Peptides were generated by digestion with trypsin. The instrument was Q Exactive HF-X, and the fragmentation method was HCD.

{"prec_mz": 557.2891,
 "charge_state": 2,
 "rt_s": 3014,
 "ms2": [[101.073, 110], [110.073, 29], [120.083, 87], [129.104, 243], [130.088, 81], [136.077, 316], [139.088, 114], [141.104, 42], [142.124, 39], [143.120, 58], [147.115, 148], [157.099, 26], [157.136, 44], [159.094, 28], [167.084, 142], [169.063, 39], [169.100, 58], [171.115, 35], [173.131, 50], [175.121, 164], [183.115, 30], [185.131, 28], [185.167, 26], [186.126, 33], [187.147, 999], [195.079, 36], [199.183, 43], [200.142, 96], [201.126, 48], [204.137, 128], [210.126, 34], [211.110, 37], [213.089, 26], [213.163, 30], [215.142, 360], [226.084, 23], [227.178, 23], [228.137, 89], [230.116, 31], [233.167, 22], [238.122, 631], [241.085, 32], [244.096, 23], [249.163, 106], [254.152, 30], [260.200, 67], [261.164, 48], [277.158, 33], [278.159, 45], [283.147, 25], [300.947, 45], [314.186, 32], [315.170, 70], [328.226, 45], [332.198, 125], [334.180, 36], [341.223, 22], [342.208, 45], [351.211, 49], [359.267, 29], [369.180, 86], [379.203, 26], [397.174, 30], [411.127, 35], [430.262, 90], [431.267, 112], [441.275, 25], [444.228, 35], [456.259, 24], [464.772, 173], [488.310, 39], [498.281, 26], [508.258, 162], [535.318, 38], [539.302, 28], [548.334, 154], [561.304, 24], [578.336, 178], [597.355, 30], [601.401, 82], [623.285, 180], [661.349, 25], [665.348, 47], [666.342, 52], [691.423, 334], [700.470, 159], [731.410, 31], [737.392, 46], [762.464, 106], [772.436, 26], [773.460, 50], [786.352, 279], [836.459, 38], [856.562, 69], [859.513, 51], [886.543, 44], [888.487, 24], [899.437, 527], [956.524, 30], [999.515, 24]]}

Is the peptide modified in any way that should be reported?
No.

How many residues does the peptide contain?
A total of 9 residues.

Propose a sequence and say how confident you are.
TILYDAFDR (confidence 0.98)

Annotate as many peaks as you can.
120.08 immonium F; 136.08 immonium Y; 175.12 y1+; 187.15 a2+; 215.14 b2+; 328.23 b3+; 508.26 y4+; 623.29 y5+; 786.35 y6+; 899.44 y7+

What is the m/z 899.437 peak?
The peak at m/z 899.437 comes from y7+, that is, the last 7 residues (LYDAFDR), charge 1+.

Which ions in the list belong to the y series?
y1, y4, y5, y6 and y7.

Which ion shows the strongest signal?
Identity of m/z 187.147: a2+ - the first 2 residues (TI), charge 1+, minus CO.